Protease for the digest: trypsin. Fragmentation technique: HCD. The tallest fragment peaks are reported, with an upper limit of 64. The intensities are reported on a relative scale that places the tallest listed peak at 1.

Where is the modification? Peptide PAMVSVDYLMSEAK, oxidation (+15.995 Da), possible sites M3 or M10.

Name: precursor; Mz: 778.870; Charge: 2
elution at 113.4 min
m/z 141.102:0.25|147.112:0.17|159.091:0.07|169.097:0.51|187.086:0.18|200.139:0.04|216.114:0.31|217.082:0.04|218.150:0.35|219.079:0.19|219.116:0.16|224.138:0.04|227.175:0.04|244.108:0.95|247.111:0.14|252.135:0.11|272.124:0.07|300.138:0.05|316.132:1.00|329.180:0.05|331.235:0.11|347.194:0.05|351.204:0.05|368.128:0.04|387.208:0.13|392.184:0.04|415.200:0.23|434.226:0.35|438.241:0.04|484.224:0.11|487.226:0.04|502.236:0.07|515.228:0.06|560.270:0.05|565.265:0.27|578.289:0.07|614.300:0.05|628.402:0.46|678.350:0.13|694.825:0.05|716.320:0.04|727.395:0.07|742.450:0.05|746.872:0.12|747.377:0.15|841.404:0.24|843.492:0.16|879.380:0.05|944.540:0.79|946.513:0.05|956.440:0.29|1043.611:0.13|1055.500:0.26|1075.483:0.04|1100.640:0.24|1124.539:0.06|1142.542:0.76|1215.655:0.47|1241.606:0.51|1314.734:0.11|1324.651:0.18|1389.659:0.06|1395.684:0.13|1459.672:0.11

The ion evidence from b3 at 316.132, y10 at 1142.542 and y11 at 1241.606 matches a modified M3 and not a modification on M10. Site: M3. Peptide: PAM[+15.9949]VSVDYLMSEAK.

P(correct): 0.99
Fragment assignments: y1 = 147.112 | y2 = 218.150 | y3 = 347.194 | y4 = 434.226 | y5 = 565.265 | y6 = 678.350 | y7 = 841.404 | y8 = 956.440 | y9 = 1055.500 | y10 = 1142.542 | y11 = 1241.606 | y12^2+ = 694.825 | y13 = 1459.672 | b2 = 169.097 | b3 = 316.132 | b4 = 415.200 | b5 = 502.236 | b7 = 716.320 | b8 = 879.380 | y2-18 = 200.139 | y3-18 = 329.180 | y10-18 = 1124.539 | y12-64 = 1324.651 | y13-64 = 1395.684 | b3-64 = 252.135 | b4-64 = 351.204 | b5-18 = 484.224 | a2 = 141.102 | a4 = 387.208 | precursor-64^2+ = 746.872 | internal-SE = 217.082 | internal-AM[+15.9949] = 219.079 | internal-M[+15.9949]V-28 = 219.116 | internal-M[+15.9949]V = 247.111 | internal-DYL = 392.184 | precursor-64^2+ 13C = 747.377